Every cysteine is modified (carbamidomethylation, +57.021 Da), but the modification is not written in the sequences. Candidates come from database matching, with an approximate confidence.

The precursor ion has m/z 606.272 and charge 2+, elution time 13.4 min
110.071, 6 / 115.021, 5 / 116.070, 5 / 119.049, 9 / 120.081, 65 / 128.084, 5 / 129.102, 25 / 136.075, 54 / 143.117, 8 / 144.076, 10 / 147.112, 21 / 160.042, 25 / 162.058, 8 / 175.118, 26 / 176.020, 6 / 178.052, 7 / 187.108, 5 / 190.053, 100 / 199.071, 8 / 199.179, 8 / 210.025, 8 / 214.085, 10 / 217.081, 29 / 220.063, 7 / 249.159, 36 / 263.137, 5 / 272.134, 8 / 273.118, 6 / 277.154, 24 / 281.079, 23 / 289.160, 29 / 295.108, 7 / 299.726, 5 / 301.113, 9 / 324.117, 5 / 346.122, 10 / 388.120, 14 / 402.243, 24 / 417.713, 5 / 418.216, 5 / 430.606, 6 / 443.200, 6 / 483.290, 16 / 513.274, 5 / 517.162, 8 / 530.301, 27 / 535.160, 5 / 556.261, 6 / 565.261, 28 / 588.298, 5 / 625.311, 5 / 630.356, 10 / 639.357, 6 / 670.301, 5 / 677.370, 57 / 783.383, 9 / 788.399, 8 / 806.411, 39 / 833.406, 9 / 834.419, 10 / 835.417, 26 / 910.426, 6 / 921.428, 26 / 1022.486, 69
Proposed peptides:
* (+42.01)-M(+15.99)TDEFQINR (prob. 0.99)
Matched intensity: 53%
Bond coverage: 8 of 8
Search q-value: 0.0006
From protein: Uncharacterized protein (DDB_G0288847, Q54IC2)
Location: 1-9
Observed mass: 1210.529 Da
Residues whose order the peaks leave open: none
Peak labels: y(1) +R = 175.12 | y(2) +N = 289.16 | y(3) +I = 402.24 | y(4) +Q = 530.30 | y(5) +F = 677.37 | y(6) +E = 806.41 | y(7) +D = 921.43 | y(8) +T = 1022.49 | b(1) +(+42.01)-M(+15.99) = 190.05 | b(4) +TDE = 535.16 | y(2)-NH3 = 272.13 | y(4)-NH3 = 513.27 | y(6)-H2O = 788.40 | b(3)-H2O = 388.12 | b(4)-H2O = 517.16 | a(1) = 162.06 | internal TD-H2O = 199.07 | internal TD = 217.08 | internal TDE = 346.12 | imm(F) = 120.08

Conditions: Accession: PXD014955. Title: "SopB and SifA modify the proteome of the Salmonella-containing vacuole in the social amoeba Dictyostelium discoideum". Species in the dataset: Dictyostelium discoideum and Salmonella enterica subsp. enterica serovar Typhimurium str. 14028S. Proteins were subjected to digestion with trypsin. How were the spectra acquired? On Q Exactive, using HCD.